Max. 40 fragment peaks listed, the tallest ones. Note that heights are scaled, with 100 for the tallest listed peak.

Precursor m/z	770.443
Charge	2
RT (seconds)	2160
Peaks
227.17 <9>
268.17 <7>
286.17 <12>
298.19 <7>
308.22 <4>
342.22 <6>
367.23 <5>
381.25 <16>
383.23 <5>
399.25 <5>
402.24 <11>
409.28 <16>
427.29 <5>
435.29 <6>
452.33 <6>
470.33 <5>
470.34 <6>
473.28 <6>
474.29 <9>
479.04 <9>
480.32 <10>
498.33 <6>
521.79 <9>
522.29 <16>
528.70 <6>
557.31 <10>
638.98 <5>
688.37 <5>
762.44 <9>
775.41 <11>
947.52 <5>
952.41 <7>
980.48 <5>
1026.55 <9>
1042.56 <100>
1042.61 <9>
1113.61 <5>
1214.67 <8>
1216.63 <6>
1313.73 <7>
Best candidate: LLVTAPGLSSQAVAGR
How sure: 0.90
Modifications: none
Formula: C67H118N20O21
Calculated monoisotopic mass: 1538.8780 Da
Share of listed intensity explained: 52%
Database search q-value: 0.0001
Order taken from the database: P6-L8, S10-Q11, A12-R16
Peak assignments: 268.17 int. PGL, 409.28 b(4)-H2O, 427.29 b(4), 470.33 a(5), 473.28 y(5), 480.32 b(5)-H2O, 498.33 b(5), 521.79 y(11)^2+, 557.31 y(12)^2+, 688.37 y(7), 775.41 y(8), 1042.56 y(11), 1113.61 y(12), 1214.67 y(13), 1313.73 y(14)

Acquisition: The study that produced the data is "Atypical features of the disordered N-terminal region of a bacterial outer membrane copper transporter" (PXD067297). This one is from Caulobacter vibrioides NA1000. Sample conditions: strain: NA1000; medium: PYE. Proteins were cut into peptides with trypsin. Mass spectrometer used: timsTOF Pro.